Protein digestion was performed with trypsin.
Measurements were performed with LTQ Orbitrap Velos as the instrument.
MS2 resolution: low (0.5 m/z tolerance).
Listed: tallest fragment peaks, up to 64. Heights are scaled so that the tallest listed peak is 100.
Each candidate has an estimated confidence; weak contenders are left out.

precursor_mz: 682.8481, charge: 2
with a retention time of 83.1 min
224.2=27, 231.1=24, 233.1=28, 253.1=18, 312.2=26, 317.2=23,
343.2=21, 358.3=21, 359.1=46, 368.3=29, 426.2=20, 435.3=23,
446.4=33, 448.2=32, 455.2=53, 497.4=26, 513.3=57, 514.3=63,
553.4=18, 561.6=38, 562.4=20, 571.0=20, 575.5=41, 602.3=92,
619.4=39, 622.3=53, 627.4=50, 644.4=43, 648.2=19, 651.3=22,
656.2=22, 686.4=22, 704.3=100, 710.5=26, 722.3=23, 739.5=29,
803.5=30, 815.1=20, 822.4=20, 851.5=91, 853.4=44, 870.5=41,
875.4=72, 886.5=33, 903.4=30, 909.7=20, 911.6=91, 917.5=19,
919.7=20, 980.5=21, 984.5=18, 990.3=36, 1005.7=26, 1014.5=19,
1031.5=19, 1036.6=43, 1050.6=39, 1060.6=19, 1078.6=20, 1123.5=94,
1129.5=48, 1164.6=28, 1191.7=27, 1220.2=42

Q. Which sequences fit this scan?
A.
#1 QISGQFEEEVAK [0.90]

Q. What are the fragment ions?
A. 317.2 [y3+], 446.4 [y4+], 575.5 [y5+], 704.3 [y6+], 851.5 [y7+], 426.2 [y7++], 1036.6 [y9+], 1123.5 [y10+], 514.3 [b5+], 686.4 [y6-H2O+], 224.2 [b2-H2O+], 312.2 [b3-NH3+], 368.3 [b4-H2O+], 497.4 [b5-NH3+], 1031.5 [b9-NH3+], 358.3 [a4+]

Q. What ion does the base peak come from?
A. You are looking at y6+ at m/z 704.3, which corresponds to the last 6 residues (EEEVAK), charge 1+.

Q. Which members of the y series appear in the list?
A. y3, y4, y5, y6, y7, y9 and y10.

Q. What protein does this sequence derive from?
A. Hypothetical_protein_conserved (CGC20_25450, A0A3Q8IH91), residues 74 to 85.

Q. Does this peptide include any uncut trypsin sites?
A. No site was missed.